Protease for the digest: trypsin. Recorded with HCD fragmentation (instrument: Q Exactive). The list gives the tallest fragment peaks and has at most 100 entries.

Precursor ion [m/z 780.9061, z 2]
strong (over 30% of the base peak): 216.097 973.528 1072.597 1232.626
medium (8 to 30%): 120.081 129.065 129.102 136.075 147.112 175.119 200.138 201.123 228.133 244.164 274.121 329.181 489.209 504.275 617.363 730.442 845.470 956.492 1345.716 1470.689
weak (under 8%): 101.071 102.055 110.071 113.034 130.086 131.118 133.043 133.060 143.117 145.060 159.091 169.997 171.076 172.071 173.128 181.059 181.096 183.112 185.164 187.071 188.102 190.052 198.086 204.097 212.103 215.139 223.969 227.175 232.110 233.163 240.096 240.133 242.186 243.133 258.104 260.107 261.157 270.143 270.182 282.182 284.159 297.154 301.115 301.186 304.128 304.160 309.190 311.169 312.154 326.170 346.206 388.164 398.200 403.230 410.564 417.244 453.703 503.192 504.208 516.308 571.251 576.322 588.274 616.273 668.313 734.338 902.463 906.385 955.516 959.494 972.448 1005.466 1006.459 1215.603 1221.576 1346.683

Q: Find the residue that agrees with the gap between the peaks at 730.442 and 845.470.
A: Gap of 115.028 observed, consistent with residue mass 115.027 for aspartate (D).

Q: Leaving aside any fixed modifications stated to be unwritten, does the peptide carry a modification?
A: Yes, namely carbamidomethylation on C4.

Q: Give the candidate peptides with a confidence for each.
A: TNIC(cam)VQDILSLER
Reliability: very strong, 99%

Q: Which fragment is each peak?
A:
  175.119 y1+
  304.160 y2+
  417.244 y3+
  504.275 y4+
  617.363 y5+
  730.442 y6+
  845.470 y7+
  973.528 y8+
  1072.597 y9+
  1232.626 y10+
  1345.716 y11+
  216.097 b2+
  329.181 b3+
  489.209 b4+
  588.274 b5+
  955.516 y8-H2O+
  1215.603 y10-NH3+
  198.086 b2-H2O+
  311.169 b3-H2O+
  312.154 b3-NH3+
  571.251 b5-NH3+
  188.102 a2+
  301.186 a3+
  173.128 internal LS-CO
  183.112 internal LS-H2O
  200.138 internal NI-CO
  201.123 internal LS
  215.139 internal LE-CO
  227.175 internal IL
  228.133 internal NI
  232.110 internal C(cam)V-CO
  243.133 internal LE
  260.107 internal C(cam)V
  274.121 internal IC(cam)
  388.164 internal NIC(cam)
  503.192 internal C(cam)VQD
  101.071 imm(Q)
  102.055 imm(E)
  133.043 imm(C(cam))

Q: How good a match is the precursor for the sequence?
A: The theoretical m/z is 780.9061, which gives an error of -0.1 ppm.

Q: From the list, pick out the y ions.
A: y1, y2, y3, y4, y5, y6, y7, y8, y9, y10 and y11.

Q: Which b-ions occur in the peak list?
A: b2, b3, b4 and b5.

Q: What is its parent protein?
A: Poly [ADP-ribose] polymerase (adprt1A, Q54XI2, Dictyostelium discoideum), residues 756 to 768 (other genes whose proteins hold it: 1).